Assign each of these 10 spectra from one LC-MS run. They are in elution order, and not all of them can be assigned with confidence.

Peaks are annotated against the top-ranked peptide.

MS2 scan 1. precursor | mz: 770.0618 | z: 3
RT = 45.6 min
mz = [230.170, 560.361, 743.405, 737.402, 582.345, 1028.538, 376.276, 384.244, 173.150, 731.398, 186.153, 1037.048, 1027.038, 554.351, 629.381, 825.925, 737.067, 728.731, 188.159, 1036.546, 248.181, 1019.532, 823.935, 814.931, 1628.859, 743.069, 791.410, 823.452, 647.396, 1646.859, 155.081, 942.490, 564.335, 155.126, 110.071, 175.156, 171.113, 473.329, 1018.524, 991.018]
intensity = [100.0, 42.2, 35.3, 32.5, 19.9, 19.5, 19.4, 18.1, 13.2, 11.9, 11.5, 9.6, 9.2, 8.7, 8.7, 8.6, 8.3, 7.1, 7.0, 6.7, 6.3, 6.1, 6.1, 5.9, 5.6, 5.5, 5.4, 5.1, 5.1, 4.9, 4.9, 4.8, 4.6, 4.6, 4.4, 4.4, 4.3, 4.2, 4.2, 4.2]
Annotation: 230.170 is whole tag, 376.276 is y1, 384.244 is b2, 554.351 is a4, 560.361 is y3, 564.335 is b4-H2O, 582.345 is b4, 629.381 is y4-H3PO4, 737.402 is precursor-H3PO4+++, 791.410 is b15++, 814.931 is y15-H3PO4++, 823.452 is b7, 825.925 is b16-H3PO4++, 942.490 is y18-H3PO4++, 1628.859 is y15-H3PO4
Proposed sequence: (+229.16)-PGPTPSGTNVGSSGRS(+79.97)PSK(+229.16)
Confidence: moderate
Not ruled out: (+229.16)-PGPTPSGT(+79.97)NVGSSGRSPSK(+229.16) - very weak; (+229.16)-PGPTPSGTNVGS(+79.97)SGRSPSK(+229.16) - very weak; (+229.16)-PGPTPSGTNVGSS(+79.97)GRSPSK(+229.16) - very weak
The doubt is over which residue is modified.

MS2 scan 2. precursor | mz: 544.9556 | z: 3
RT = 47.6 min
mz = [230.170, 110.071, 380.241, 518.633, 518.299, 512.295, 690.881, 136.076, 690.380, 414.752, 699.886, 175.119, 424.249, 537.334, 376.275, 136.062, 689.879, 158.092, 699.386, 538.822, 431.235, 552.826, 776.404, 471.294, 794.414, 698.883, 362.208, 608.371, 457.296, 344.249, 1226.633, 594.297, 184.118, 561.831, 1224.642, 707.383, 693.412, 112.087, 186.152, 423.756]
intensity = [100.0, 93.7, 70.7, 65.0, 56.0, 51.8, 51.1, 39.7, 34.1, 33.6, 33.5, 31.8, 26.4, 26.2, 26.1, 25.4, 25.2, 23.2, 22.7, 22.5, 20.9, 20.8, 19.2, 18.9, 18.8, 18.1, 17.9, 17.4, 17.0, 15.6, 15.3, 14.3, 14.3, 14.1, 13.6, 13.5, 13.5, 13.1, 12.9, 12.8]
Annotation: 112.087 is Imm-R-NH3, 136.076 is Imm-Y, 158.092 is y1-NH3, 175.119 is y1, 230.170 is whole tag, 380.241 is b3++, 414.752 is b4-H3PO4++, 431.235 is y4, 471.294 is b5-H3PO4++, 512.295 is precursor-H3PO4+++, 552.826 is b6-H3PO4++, 594.297 is y5, 707.383 is y6, 776.404 is y7-H3PO4
Proposed sequence: (+229.16)-GK(+229.16)DS(+79.97)LYAQGR
Confidence: very strong
Intensity explained: 40%

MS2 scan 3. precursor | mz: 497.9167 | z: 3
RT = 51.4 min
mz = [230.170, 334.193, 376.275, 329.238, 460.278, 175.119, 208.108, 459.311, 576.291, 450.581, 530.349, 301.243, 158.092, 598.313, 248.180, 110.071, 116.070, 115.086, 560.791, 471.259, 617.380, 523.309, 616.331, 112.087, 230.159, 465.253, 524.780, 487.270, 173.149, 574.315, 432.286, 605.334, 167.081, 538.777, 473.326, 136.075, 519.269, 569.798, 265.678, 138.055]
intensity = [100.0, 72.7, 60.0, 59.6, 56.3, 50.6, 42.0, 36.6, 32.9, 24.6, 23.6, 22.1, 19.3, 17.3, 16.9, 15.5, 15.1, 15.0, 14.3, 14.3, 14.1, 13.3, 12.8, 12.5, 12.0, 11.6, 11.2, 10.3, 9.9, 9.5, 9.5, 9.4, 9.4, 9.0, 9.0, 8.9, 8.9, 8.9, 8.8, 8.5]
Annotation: 230.170 is whole tag, 301.243 is a1, 329.238 is b1, 376.275 is y1, 432.286 is a2, 459.311 is y2-CH4SO, 460.278 is b2, 465.253 is precursor-H3PO4+++, 523.309 is y2, 530.349 is y3-CH4SO, 616.331 is b4-H3PO4, 617.380 is y4-CH4SO
Proposed sequence: (+229.16)-VMSS(+79.97)PSAM(+15.99)K(+229.16)
Confidence: strong
Not ruled out: (+229.16)-VMS(+79.97)SPSAM(+15.99)K(+229.16) - very weak; (+229.16)-VMSSPS(+79.97)AM(+15.99)K(+229.16) - very weak
The doubt is over which residue is modified.
Intensity explained: 46%

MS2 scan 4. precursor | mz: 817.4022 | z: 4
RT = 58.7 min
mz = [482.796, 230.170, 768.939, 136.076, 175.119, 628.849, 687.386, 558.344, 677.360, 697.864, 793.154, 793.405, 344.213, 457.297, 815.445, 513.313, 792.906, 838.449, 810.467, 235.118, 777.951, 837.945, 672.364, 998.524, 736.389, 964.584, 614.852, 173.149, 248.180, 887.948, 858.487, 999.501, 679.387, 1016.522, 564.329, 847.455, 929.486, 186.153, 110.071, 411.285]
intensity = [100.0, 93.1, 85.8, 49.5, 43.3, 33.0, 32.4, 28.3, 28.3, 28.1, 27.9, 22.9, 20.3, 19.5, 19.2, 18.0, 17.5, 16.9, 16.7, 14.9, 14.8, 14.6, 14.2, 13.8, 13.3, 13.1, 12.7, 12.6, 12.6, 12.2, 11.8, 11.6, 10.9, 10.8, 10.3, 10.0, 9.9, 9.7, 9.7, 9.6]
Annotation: 136.076 is Imm-Y, 175.119 is y1, 230.170 is whole tag, 482.796 is b4++, 564.329 is b5++, 628.849 is b6++, 672.364 is b7++, 697.864 is y10-H3PO4++, 736.389 is b8++, 792.906 is precursor-H3PO4++++, 793.154 is precursor-H3PO4++++ M+1, 793.405 is precursor-H3PO4++++ M+2, 887.948 is b11++, 964.584 is b4
Proposed sequence: (+229.16)-YK(+229.16)VDYESQSTDTQNFSS(+79.97)ESK(+229.16)R
Confidence: very weak
Not ruled out: (+229.16)-YK(+229.16)VDYESQSTDTQNFS(+79.97)SESK(+229.16)R - very weak; (+229.16)-YK(+229.16)VDYESQSTDTQNFSSES(+79.97)K(+229.16)R - very weak; (+229.16)-YK(+229.16)VDYESQSTDT(+79.97)QNFSSESK(+229.16)R - very weak
The doubt is over which residue is modified.

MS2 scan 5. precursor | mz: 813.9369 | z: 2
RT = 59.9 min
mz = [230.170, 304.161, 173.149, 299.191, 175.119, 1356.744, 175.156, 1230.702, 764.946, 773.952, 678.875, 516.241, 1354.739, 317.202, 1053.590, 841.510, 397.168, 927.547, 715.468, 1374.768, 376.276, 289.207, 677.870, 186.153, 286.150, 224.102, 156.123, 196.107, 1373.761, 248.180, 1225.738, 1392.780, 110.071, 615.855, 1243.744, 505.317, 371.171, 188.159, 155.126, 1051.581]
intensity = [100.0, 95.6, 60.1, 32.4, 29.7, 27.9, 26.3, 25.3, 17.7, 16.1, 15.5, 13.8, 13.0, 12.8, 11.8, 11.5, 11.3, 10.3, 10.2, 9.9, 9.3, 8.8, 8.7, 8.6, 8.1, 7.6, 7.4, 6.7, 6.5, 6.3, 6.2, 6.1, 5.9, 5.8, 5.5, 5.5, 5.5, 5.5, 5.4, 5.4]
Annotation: 175.119 is y1, 230.170 is whole tag, 286.150 is y2-H2O, 304.161 is y2, 397.168 is b1, 516.241 is y4, 615.855 is y8++, 715.468 is internal PFLK(+229.16), 764.946 is precursor-H3PO4++, 927.547 is internal PFLK(+229.16)PD, 1225.738 is b7-H3PO4, 1230.702 is y8
Proposed sequence: (+229.16)-S(+79.97)PFLK(+229.16)PDER
Confidence: very strong
Intensity explained: 49%

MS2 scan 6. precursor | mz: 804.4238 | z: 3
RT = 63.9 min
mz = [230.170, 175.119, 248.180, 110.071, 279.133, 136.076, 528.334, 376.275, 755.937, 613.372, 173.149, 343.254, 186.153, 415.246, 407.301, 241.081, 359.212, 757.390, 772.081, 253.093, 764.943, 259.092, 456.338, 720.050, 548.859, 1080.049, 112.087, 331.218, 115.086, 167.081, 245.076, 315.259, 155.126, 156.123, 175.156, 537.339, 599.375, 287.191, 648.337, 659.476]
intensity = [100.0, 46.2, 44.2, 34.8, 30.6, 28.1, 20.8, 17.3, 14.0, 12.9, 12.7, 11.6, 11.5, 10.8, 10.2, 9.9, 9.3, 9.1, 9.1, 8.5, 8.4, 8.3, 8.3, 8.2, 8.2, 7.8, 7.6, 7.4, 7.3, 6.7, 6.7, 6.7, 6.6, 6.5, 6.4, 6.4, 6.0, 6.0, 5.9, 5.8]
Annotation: 112.087 is Imm-R-NH3, 175.119 is y1, 230.170 is whole tag, 287.191 is b1, 331.218 is y2, 415.246 is b2, 528.334 is b3
Proposed sequence: (+229.16)-GQLTK(+229.16)S(+79.97)PLAQMEEERR
Confidence: moderate
Not ruled out: (+229.16)-GQLT(+79.97)K(+229.16)SPLAQMEEERR - very weak
The doubt is over which residue is modified.

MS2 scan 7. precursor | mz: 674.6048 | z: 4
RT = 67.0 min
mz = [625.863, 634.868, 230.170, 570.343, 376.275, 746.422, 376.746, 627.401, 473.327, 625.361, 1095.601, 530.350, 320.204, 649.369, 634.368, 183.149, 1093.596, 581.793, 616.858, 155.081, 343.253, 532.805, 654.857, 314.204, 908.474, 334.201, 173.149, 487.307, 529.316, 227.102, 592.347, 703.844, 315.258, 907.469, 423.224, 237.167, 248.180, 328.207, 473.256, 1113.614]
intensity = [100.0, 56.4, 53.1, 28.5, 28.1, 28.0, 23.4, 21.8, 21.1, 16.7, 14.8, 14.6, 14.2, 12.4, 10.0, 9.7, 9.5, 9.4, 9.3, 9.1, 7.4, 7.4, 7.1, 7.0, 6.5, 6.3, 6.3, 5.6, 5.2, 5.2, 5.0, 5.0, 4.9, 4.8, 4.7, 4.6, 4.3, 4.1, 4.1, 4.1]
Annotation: 230.170 is whole tag, 376.275 is y1, 487.307 is b3, 570.343 is b4-H3PO4, 592.347 is y3, 649.369 is y4, 746.422 is y5
Proposed sequence: (+229.16)-TVGT(+79.97)PIASVPGSTNTGTVPGSEK(+229.16)
Confidence: strong
Intensity explained: 27%

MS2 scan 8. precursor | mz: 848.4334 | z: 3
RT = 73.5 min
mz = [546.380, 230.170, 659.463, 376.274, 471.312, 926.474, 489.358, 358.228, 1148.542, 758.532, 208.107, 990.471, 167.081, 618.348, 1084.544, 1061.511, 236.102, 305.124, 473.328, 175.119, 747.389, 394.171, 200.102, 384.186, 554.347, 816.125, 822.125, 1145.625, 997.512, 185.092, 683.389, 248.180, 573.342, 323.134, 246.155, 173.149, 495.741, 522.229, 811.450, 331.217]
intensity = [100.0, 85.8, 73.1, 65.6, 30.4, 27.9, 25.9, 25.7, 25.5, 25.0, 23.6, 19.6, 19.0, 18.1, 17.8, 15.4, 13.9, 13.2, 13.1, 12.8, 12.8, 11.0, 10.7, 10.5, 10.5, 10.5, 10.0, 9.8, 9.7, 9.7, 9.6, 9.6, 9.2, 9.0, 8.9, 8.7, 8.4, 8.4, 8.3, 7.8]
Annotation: 167.081 is internal PS-H2O, 185.092 is internal PS, 200.102 is internal AQ, 230.170 is whole tag, 358.228 is b1, 376.274 is y1, 384.186 is internal PSAQ, 471.312 is b2, 489.358 is y2, 546.380 is y3, 554.347 is b3-CH4SO, 618.348 is b3, 659.463 is y4, 683.389 is b4-CH4SO, 747.389 is b4, 758.532 is y5, 811.450 is b5-CH4SO, 926.474 is b6-CH4SO, 990.471 is b6, 997.512 is b7-CH4SO, 1061.511 is b7, 1084.544 is b8-CH4SO, 1148.542 is b8
Proposed sequence: (+229.16)-QLM(+15.99)EQDASSS(+79.97)PSAQVIGLK(+229.16)
Confidence: moderate
Not ruled out: (+229.16)-QLM(+15.99)EQDASSSPS(+79.97)AQVIGLK(+229.16) - very weak; (+229.16)-QLM(+15.99)EQDASS(+79.97)SPSAQVIGLK(+229.16) - very weak
The doubt is over which residue is modified.

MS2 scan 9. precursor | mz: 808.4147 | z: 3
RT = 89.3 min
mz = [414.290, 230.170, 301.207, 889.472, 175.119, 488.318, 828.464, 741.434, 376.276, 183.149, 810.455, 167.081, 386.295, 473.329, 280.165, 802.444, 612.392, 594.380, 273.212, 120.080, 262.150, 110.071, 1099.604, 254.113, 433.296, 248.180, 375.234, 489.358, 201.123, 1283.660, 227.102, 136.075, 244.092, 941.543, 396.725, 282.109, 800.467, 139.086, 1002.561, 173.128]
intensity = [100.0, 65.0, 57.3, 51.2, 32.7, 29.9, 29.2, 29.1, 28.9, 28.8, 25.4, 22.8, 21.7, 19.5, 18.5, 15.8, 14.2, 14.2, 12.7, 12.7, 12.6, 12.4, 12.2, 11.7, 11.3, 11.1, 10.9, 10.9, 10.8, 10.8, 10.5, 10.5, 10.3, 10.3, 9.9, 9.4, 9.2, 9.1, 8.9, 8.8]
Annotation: 173.128 is internal SI-CO, 175.119 is y1, 201.123 is internal SI, 230.170 is whole tag, 244.092 is internal QD, 262.150 is y2, 273.212 is a1, 301.207 is b1, 375.234 is y3, 386.295 is a2, 414.290 is b2, 488.318 is y4, 594.380 is b4-H2O, 612.392 is b4, 741.434 is b5, 800.467 is a6, 802.444 is y7, 810.455 is b6-H2O, 828.464 is b6, 889.472 is y8, 941.543 is b7, 1002.561 is y9, 1099.604 is y10, 1283.660 is y12-H3PO4
Proposed sequence: (+229.16)-AIPTESITDS(+79.97)PISAQDLLSR
Confidence: strong
Not ruled out: (+229.16)-AIPTESIT(+79.97)DSPISAQDLLSR - very weak
The doubt is over which residue is modified.
Intensity explained: 72%

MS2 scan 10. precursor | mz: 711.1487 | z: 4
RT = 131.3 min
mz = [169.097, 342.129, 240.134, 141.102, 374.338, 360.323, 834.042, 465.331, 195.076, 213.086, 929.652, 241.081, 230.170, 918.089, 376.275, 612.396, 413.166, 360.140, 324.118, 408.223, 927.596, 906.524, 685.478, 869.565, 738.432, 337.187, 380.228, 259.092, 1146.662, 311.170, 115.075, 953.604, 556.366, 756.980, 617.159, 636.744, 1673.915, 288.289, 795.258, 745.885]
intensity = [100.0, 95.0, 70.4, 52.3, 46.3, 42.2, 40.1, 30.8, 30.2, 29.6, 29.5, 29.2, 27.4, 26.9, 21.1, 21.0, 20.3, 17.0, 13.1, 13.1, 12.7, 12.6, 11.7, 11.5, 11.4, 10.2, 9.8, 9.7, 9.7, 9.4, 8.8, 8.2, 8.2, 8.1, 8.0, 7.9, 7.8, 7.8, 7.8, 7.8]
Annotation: 230.170 is whole tag, 240.134 is internal APA, 241.081 is b2-H2O, 259.092 is b2, 311.170 is internal APAA, 337.187 is internal PAAP, 342.129 is b3-H2O, 360.140 is b3, 376.275 is y1, 408.223 is internal PAAPA, 413.166 is b4-H2O, 465.331 is y4++, 685.478 is y6-H3PO4++, 834.042 is y9-H3PO4++, 869.565 is y10-H3PO4++, 918.089 is y11-H3PO4++, 929.652 is y4, 953.604 is y12-H3PO4++
Proposed sequence: (+42.01)-SETAPAAPAAPAPAEK(+229.16)T(+79.97)PVK(+229.16)K(+229.16)
Confidence: strong
Intensity explained: 51%

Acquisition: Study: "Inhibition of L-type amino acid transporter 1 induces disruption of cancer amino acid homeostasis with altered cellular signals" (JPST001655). Organism of origin: Homo sapiens. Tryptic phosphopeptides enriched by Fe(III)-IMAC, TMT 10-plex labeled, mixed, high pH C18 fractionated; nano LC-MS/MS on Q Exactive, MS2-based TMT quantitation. Sample conditions: material: biliary tract cancer cells; strain: KKU-100; time: 15 min; extract: Fe(III)-IMAC phosphopeptide enrichment. Protease: trypsin. For these measurements the instrument was Q Exactive.